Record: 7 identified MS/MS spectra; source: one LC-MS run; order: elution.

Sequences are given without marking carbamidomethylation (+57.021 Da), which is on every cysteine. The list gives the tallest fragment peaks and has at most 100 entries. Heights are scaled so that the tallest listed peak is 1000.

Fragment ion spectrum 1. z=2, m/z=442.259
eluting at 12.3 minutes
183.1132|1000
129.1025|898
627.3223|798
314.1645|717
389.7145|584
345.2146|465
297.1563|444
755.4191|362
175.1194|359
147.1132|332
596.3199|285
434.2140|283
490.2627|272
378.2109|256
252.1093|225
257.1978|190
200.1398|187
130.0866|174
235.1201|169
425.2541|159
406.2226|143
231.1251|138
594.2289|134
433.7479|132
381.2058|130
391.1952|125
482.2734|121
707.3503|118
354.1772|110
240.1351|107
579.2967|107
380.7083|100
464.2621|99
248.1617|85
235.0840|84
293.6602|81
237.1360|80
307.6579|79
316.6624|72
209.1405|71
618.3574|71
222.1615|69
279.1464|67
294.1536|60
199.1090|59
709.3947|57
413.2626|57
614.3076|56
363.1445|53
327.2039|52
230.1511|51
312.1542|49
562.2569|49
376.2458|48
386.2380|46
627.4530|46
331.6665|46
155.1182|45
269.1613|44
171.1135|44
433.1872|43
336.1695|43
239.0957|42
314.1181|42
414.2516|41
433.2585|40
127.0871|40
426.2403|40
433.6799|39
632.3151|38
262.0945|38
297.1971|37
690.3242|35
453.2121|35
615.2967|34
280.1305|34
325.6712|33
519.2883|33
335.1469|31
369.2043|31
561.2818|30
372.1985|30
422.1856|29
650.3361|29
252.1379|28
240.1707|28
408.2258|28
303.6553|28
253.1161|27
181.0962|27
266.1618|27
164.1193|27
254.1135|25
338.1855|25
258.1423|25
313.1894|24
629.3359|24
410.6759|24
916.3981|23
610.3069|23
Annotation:
627.3223 y5
314.1645 y5^2
755.4191 y6
175.1194 y1
490.2627 y4
378.2109 y6^2
257.1978 b2
433.7479 precursor-NH3^2
391.1952 y3
709.3947 b6
376.2458 b3-H2O
433.2585 precursor-H2O^2
453.2121 HVTD internal
369.2043 y6-H2O^2
240.1707 b2-NH3
338.1855 HVT internal
Call: KKHVTDR [highly likely]
Molecular formula: C37H66N14O11 | Calculated mass: 882.5035 Da | Bond coverage: 5 of 6 | Source protein: Complement component C9 (A0A8C4F532) | Neutral mass: 882.503 Da | Residues the ladder does not order: T5-D6

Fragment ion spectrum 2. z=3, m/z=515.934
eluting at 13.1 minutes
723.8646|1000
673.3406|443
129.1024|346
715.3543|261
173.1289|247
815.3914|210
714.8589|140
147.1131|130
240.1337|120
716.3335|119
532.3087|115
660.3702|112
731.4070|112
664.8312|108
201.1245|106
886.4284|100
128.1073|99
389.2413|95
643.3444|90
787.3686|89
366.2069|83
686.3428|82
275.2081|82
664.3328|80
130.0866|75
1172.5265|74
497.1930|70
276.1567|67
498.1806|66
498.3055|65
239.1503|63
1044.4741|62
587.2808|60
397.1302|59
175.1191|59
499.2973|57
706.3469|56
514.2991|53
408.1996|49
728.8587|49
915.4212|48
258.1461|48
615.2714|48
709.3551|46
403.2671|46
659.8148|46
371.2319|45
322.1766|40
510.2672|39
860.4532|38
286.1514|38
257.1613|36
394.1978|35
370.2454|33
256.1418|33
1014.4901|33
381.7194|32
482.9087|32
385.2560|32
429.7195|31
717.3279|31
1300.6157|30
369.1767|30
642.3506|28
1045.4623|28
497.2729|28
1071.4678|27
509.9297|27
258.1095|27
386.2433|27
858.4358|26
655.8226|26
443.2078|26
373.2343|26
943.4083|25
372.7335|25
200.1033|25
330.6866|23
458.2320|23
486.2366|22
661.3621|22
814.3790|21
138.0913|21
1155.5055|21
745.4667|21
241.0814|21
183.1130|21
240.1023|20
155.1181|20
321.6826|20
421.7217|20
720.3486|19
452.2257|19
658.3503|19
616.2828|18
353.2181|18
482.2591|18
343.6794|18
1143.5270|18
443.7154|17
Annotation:
723.8646 y12^2
673.3406 y11^2
129.1024 y1-H2O
715.3543 y12-NH3^2
173.1289 a2
815.3914 b7
714.8589 y12-H2O^2
147.1131 y1
532.3087 y4
660.3702 y5
731.4070 y6
664.8312 y11-NH3^2
201.1245 b2
886.4284 b8
643.3444 y5-NH3
366.2069 y6^2
686.3428 b6
275.2081 y2
664.3328 y11-H2O^2
130.0866 y1-NH3
514.2991 y4-H2O
408.1996 b7^2
258.1461 y4-NH3^2
403.2671 y3
322.1766 y5-NH3^2
510.2672 precursor-H2O^3+i
860.4532 y7
286.1514 RE internal
257.1613 QK internal
1014.4901 b9
482.9087 y12^3
385.2560 y3-H2O
509.9297 precursor-H2O^3
258.1095 QE internal
386.2433 y3-NH3
858.4358 a8
200.1033 AQ internal
330.6866 y5^2
183.1130 b2-H2O
321.6826 y5-H2O^2
421.7217 y7-H2O^2
658.3503 a6
343.6794 b6^2
1143.5270 b10
443.7154 b8^2
Call: VTAREEEAQEQKK [almost certain]
Molecular formula: C63H108N20O25 | Calculated mass: 1544.7794 Da | Bond coverage: 9 of 12 | Source protein: C1q domain-containing protein (LOC127369262, A0A8C4H1B5) | Neutral mass: 1544.780 Da | Residues the ladder does not order: A3-E6

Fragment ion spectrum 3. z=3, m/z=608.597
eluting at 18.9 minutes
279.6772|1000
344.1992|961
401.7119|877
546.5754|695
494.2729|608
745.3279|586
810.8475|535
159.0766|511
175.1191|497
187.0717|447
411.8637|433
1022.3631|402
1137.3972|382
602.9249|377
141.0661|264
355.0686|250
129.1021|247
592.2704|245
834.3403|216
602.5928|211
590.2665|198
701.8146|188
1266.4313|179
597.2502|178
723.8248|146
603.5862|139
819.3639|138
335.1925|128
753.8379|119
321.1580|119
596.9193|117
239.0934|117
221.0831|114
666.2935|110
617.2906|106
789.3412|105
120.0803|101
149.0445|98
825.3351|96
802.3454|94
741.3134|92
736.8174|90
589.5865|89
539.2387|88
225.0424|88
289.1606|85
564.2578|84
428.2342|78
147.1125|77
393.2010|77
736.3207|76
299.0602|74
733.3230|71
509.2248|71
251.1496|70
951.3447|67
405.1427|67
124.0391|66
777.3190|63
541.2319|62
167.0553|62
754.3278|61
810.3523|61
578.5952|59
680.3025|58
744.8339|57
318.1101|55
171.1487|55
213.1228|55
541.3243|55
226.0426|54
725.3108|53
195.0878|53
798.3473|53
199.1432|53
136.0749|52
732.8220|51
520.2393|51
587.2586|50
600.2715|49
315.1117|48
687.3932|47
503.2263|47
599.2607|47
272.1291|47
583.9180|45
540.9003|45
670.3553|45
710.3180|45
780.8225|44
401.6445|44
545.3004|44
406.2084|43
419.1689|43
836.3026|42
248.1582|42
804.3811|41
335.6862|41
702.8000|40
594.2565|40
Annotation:
279.6772 y4^2
344.1992 y5^2
401.7119 y6^2
546.5754 y13^3
745.3279 y12-NH3^2
810.8475 y13-NH3^2
159.0766 a2
175.1191 y1
187.0717 b2
1022.3631 b9
1137.3972 b10
602.9249 precursor-NH3^3
602.5928 precursor-H2O^3
701.8146 y11-NH3^2
1266.4313 b11
819.3639 y13^2
335.1925 y5-H2O^2
753.8379 y12^2
666.2935 y10-NH3^2
617.2906 y9^2
825.3351 b14^2
589.5865 y14^3
539.2387 y8^2
289.1606 y2
428.2342 y3-NH3
393.2010 y6-NH3^2
405.1427 b4
810.3523 y13-H2O^2
744.8339 y12-H2O^2
318.1101 b3
541.3243 y4-NH3
687.3932 y5
670.3553 y5-NH3
710.3180 y11^2
335.6862 y5-NH3^2
Call: GEMSADRCDDEIRNR [almost certain]
Molecular formula: C68H114N26O29S2 | Calculated mass: 1822.7686 Da | Bond coverage: 11 of 14 | Source protein: Ribonuclease A-domain domain-containing protein (A0A8C4EP39) | Neutral mass: 1822.769 Da | Residues the ladder does not order: A5-D6, C8-D9, I12-R13

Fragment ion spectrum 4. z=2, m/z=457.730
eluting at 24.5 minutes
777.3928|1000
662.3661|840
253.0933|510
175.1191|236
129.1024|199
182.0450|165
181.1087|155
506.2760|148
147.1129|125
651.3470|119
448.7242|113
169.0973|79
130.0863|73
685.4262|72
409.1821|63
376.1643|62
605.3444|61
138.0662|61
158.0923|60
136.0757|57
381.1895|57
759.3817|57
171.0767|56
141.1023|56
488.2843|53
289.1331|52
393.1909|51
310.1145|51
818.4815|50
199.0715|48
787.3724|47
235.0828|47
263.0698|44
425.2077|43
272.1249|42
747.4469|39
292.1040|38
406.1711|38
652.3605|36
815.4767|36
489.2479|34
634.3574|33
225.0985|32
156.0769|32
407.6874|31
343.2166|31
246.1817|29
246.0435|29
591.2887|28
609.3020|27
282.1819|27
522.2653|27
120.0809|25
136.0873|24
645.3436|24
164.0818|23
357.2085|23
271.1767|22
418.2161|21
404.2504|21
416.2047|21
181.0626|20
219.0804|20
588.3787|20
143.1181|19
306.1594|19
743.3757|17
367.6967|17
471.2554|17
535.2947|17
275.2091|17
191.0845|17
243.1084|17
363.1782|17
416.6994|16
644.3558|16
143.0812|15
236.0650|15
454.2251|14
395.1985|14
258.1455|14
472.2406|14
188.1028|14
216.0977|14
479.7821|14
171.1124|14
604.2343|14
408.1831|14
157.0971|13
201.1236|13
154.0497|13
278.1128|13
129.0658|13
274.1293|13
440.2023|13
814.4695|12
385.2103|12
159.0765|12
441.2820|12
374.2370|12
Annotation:
777.3928 y7
662.3661 y6
253.0933 b2
175.1191 y1
129.1024 GV-CO internal
506.2760 y4
448.7242 precursor-H2O^2
409.1821 b4
376.1643 y3-NH3
605.3444 y5
158.0923 y1-NH3
381.1895 a4
759.3817 y7-H2O
289.1331 y2-NH3
393.1909 y3
310.1145 b3
235.0828 b2-H2O
272.1249 DGV internal
292.1040 b3-H2O
489.2479 y4-NH3
225.0985 a2
591.2887 b6-H2O
609.3020 b6
522.2653 b5
645.3436 y6-NH3
219.0804 SM internal
306.1594 y2
191.0845 SM-CO internal
644.3558 y6-H2O
157.0971 GV internal
201.1236 LS internal
385.2103 DGVL internal
Call: HDGVLSMR [almost certain]
Molecular formula: C37H63N13O12S | Calculated mass: 913.4440 Da | Bond coverage: 7 of 7 | Source protein: Sushi domain-containing protein (A0A8C4NNZ1) | Neutral mass: 913.445 Da | Residues the ladder does not order: none

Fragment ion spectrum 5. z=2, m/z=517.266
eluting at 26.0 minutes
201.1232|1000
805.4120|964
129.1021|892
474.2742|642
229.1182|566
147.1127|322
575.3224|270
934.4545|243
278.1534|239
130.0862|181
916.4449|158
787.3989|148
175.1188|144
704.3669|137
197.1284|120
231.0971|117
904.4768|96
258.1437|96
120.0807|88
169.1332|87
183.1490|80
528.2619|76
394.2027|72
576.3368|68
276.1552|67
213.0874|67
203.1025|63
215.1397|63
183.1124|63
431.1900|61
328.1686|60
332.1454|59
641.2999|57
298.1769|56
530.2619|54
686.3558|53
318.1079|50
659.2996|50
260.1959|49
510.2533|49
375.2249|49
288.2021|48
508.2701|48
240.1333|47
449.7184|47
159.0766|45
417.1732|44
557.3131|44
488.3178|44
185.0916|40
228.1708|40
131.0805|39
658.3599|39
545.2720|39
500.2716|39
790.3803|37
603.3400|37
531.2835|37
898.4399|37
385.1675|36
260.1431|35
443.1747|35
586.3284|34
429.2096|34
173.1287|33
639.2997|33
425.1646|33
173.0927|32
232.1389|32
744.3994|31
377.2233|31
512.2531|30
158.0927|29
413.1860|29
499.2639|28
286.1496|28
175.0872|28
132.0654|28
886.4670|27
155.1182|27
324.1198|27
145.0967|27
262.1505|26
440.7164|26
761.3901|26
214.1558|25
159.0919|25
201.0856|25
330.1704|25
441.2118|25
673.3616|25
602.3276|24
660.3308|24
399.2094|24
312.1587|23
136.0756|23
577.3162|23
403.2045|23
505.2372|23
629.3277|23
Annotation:
201.1232 a2
805.4120 y7
129.1021 y1-H2O
474.2742 y4
229.1182 b2
147.1127 y1
575.3224 y5
934.4545 y8
278.1534 y2
130.0862 y1-NH3
916.4449 y8-H2O
787.3989 y7-H2O
704.3669 y6
197.1284 PV internal
231.0971 ET internal
169.1332 PV-CO internal
394.2027 y7-H2O^2
213.0874 ET-H2O internal
203.1025 ET-CO internal
328.1686 PVM internal
332.1454 TET internal
298.1769 TPV internal
686.3558 y6-H2O
557.3131 y5-H2O
260.1431 y2-H2O
639.2997 b6-H2O
377.2233 y3
312.1587 b3-H2O
Call: VETETPVMK [almost certain]
Molecular formula: C44H76N10O16S | Calculated mass: 1032.5161 Da | Bond coverage: 8 of 8 | Source protein: Vitellogenin domain-containing protein (pum2, A0A8C4GTF6) | Neutral mass: 1032.517 Da | Residues the ladder does not order: none

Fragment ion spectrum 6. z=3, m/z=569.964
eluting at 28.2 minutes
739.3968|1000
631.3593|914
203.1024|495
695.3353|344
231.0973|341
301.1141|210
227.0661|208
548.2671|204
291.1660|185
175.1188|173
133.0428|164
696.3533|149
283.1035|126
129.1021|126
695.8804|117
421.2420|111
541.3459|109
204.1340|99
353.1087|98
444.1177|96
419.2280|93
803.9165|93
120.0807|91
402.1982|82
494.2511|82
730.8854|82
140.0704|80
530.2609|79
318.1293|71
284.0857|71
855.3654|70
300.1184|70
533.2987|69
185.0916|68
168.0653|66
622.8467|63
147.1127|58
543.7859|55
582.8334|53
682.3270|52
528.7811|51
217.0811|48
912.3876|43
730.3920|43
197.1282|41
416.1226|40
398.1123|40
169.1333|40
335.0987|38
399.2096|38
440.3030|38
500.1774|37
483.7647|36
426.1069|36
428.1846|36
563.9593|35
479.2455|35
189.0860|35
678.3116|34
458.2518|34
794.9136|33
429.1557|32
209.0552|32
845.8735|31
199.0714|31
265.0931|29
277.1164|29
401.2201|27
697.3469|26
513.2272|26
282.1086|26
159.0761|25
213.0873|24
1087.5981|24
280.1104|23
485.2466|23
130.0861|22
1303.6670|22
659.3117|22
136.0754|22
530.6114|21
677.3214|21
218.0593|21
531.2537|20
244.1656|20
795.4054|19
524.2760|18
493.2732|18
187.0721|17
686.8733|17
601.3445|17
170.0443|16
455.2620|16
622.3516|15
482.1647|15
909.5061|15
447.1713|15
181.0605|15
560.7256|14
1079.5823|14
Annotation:
739.3968 y13^2
631.3593 y11^2
203.1024 a2
231.0973 b2
175.1188 y1
695.8804 y12^2
803.9165 y14^2
730.8854 y13-NH3^2
318.1293 b3
300.1184 b3-H2O
533.2987 y9^2
622.8467 y11-NH3^2
582.8334 y10^2
682.3270 y6
217.0811 ES internal
730.3920 y13-H2O^2
197.1282 PV internal
169.1333 PV-CO internal
399.2096 y3
483.7647 y8^2
563.9593 precursor-H2O^3
189.0860 ES-CO internal
794.9136 y14-H2O^2
199.0714 ES-H2O internal
159.0761 GE-CO internal
213.0873 b2-H2O
795.4054 y14-NH3^2
187.0721 GE internal
686.8733 y12-H2O^2
622.3516 y11-H2O^2
447.1713 b4
Call: TESEPVVKRPGESHR [almost certain]
Molecular formula: C71H118N24O25 | Calculated mass: 1706.8700 Da | Bond coverage: 10 of 14 | Neutral mass: 1706.870 Da | Residues the ladder does not order: K8-R9, P10-E12, S13-H14

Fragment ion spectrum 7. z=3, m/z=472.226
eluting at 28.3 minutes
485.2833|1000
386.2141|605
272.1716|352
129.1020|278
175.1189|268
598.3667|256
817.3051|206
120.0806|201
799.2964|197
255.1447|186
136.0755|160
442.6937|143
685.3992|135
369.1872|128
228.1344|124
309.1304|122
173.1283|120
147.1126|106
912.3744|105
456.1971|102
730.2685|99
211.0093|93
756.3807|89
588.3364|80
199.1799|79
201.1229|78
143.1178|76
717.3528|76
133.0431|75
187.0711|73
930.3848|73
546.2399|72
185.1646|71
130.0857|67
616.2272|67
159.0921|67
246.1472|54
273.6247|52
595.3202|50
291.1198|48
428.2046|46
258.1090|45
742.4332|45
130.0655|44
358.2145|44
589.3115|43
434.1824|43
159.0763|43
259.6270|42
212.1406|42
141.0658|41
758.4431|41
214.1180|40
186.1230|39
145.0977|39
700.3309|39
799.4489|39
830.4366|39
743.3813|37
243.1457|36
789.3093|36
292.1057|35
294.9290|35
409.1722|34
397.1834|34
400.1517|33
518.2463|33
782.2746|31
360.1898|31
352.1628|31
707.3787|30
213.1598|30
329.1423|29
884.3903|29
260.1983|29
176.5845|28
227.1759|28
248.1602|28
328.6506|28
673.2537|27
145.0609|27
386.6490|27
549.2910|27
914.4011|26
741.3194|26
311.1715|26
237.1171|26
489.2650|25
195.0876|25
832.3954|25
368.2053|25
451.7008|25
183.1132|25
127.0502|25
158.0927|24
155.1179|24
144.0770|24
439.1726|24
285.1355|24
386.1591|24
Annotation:
485.2833 y4
386.2141 y3
272.1716 y2
175.1189 y1
598.3667 y5
817.3051 b8
120.0806 immonium F
799.2964 b8-H2O
255.1447 y2-NH3
685.3992 y6
369.1872 y3-NH3
309.1304 b3
173.1283 SL-CO internal
912.3744 b9-H2O
456.1971 b4
730.2685 b7
201.1229 SL internal
133.0431 immonium C(cam)
930.3848 b9
185.1646 LV-CO internal
616.2272 b5
291.1198 b3-H2O
428.2046 a4
214.1180 VN internal
186.1230 VN-CO internal
799.4489 y8
243.1457 y4^2
789.3093 a8
292.1057 b3-NH3
400.1517 b8-H2O^2
213.1598 LV internal
673.2537 b6
145.0609 GS internal
311.1715 VNP internal
368.2053 y3-H2O
183.1132 SL-H2O internal
127.0502 GS-H2O internal
158.0927 y1-NH3
144.0770 a2
439.1726 b4-NH3
285.1355 HF internal
Call: GNHFCGGSLVNPR [almost certain]
Molecular formula: C59H91N21O18S | Calculated mass: 1413.6572 Da | Bond coverage: 10 of 12 | Source protein: Macrophage stimulating 1 (mst1, A0A8P4K5J9) | Neutral mass: 1413.656 Da | Residues the ladder does not order: G1-H3
Probably mixed in: ADAVVNDIK/2 at m/z 472.76, with y1 147.1126, b2 187.0711, b3 258.1090, y2 260.1983, y4 489.2650, y5 588.3364, y7 758.4431

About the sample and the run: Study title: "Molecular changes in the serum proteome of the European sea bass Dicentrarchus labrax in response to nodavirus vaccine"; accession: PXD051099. The sample was prepared from Dicentrarchus labrax. Conditions of this sample: material: blood serum. The peptides result from digestion with trypsin. The instrument in this experiment was Orbitrap Exploris 480.